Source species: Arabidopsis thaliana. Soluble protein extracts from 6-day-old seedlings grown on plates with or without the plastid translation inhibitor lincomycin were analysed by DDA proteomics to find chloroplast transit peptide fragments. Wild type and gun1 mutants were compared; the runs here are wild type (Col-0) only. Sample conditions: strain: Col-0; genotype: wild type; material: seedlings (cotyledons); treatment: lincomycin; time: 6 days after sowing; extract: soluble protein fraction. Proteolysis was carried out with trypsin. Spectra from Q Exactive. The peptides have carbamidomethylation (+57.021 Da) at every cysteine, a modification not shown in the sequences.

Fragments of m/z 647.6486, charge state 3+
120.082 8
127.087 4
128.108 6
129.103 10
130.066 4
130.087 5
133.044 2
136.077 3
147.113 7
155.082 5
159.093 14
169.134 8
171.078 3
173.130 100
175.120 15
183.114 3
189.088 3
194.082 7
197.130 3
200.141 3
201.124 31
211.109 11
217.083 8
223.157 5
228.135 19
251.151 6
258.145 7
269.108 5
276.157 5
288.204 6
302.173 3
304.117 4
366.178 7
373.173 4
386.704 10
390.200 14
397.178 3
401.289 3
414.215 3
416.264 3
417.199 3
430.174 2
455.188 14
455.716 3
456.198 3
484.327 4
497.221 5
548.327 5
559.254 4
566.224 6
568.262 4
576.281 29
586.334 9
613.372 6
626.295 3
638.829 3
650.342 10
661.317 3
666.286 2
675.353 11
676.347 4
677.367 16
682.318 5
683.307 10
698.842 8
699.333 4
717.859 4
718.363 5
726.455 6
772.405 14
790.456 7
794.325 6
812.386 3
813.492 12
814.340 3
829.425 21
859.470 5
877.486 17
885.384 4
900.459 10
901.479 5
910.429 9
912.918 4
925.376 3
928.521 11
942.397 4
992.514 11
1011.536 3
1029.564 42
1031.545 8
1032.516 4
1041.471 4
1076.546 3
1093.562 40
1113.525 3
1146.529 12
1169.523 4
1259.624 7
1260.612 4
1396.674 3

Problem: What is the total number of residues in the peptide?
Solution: 16 residues in total.

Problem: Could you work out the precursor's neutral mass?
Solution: By the relation M = (m/z − 1.00728) × 3, M is 1939.924 Da.

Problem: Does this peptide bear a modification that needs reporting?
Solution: No.

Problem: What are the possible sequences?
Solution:
  VQWMHIDMAGPVWNEK 0.99

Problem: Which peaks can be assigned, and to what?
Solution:
147.113 y1
276.157 y2
390.200 y3
576.281 y4
675.353 y5
772.405 y6
386.704 y6^2
829.425 y7
900.459 y8
1146.529 y10
1259.624 y11
1396.674 y12
698.842 y12^2
228.135 b2
414.215 b3
682.318 b5
910.429 b7
455.716 b7^2
1041.471 b8
1169.523 b10
129.103 y1-18
130.087 y1-17
258.145 y2-18
130.066 y2-17^2
373.173 y3-17
559.254 y4-17
912.918 y15-17^2
211.109 b2-17
200.141 a2
366.178 HID internal
430.174 WNE internal
455.188 WMH internal
497.221 MHID internal
626.295 PVWNE internal
159.093 Imm-W

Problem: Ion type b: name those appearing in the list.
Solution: b2, b3, b5, b7, b8 and b10.